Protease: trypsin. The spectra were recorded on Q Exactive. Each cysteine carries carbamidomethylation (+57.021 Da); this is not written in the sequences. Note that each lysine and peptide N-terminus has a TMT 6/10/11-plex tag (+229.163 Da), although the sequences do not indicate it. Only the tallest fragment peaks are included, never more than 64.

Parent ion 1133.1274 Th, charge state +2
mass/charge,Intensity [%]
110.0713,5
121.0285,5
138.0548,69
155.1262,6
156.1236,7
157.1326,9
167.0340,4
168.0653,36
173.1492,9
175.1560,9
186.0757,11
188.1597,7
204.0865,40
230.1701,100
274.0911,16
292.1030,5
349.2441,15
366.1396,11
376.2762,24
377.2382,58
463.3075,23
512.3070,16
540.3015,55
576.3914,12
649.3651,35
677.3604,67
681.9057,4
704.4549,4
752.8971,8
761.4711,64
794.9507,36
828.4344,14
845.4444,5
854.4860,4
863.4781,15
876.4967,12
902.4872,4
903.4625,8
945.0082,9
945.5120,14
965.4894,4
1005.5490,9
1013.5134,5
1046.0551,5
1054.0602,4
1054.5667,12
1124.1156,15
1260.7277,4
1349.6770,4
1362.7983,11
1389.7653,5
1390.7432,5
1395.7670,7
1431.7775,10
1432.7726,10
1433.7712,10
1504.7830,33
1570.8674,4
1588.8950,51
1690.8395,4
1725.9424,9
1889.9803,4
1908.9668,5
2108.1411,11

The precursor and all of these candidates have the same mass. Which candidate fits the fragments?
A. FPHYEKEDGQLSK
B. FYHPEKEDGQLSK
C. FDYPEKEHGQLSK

Answer: B (FYHPEKEDGQLSK).

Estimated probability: 99%
Annotation: 230.1701 = whole tag, 677.3604 = b3, 761.4711 = y5, 377.2382 = b1, 540.3015 = b2, 1588.8950 = y10, 794.9507 = y10++, 649.3651 = a3, 1504.7830 = b8, 376.2762 = y1, 463.3075 = y2, 512.3070 = a2, 1124.1156 = p-H2O++, 349.2441 = a1, 863.4781 = y11++, 945.5120 = y12++ 13C, 828.4344 = internal-PEKED, 876.4967 = y6, 576.3914 = y3, 1362.7983 = y8, 945.0082 = y12++, 1725.9424 = y11, 1005.5490 = y7, 752.8971 = b8++, 903.4625 = b5, 1389.7653 = b7, 845.4444 = b10++, 110.0713 = imm. H, 854.4860 = y11-H2O++, 681.9057 = y8++, 1889.9803 = b12, 1570.8674 = y10-H2O, 1260.7277 = b6, 704.4549 = y4